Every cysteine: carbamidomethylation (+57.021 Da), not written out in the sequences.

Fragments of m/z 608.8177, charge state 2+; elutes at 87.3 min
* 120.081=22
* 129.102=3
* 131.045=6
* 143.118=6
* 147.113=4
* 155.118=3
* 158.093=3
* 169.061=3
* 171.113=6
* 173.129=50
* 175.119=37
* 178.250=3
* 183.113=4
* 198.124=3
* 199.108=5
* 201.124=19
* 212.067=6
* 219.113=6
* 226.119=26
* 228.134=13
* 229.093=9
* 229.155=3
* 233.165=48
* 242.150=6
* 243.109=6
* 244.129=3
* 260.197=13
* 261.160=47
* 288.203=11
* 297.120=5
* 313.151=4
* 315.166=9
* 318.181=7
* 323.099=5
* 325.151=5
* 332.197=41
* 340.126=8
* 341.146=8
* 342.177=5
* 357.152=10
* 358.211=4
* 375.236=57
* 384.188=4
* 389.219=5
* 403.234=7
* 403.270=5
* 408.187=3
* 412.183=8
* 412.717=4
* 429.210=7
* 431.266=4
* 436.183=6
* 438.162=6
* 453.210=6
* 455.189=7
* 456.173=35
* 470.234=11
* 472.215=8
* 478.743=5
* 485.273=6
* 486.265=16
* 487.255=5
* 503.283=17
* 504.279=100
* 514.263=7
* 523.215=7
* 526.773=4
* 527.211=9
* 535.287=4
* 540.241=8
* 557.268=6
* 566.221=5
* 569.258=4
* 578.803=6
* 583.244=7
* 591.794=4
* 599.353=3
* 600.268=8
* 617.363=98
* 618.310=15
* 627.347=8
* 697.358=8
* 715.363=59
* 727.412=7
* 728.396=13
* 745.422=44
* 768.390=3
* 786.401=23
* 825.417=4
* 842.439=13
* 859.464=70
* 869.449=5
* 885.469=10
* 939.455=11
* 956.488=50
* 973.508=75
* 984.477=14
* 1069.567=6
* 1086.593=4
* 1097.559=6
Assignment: [+43.0058]-SLNNQIESIR
Assignment confidence: probable, 90%
Other possibilities: none
Modified residues: carbamylation on the N-terminus | Elemental formula: C49H85N17O19 | Monoisotopic mass: 1215.6208 Da | Precursor error: +0.1 ppm | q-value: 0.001 | Protein match: Collagen alpha-1(II) chain (COL2A1, P02458) | Location: 1261-1270 | Measured neutral mass: 1215.621 Da | Residues the ladder does not order: none
Fragment matches:
- 131.045: b1
- 158.093: y1-NH3
- 173.129: int. SI-CO
- 175.119: y1
- 183.113: int. SI-H2O
- 201.124: int. SI
- 226.119: b2-H2O
- 228.134: int. LN
- 229.093: int. NN
- 242.150: int. QI
- 243.109: int. NQ
- 244.129: b2
- 288.203: y2
- 341.146: b3-NH3
- 342.177: int. LNN
- 357.152: int. NNQ
- 358.211: y3-NH3
- 375.236: y3
- 455.189: b4-NH3
- 470.234: int. LNNQ
- 472.215: b4
- 478.743: y8-NH3++
- 486.265: y4-H2O
- 487.255: y8++
- 504.279: y4
- 535.287: y9-NH3++
- 583.244: b5-NH3
- 599.353: y5-H2O
- 600.268: b5
- 617.363: y5
- 727.412: y6-H2O
- 728.396: y6-NH3
- 745.422: y6
- 842.439: y7-NH3
- 859.464: y7
- 956.488: y8-NH3
- 973.508: y8
- 1069.567: y9-NH3
- 1086.593: y9

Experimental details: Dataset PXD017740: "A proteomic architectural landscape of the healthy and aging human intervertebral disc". The biological source of the sample is Homo sapiens. Proteolysis was carried out with trypsin. The measurements used Orbitrap Fusion Lumos as the mass spectrometer and HCD for fragmentation.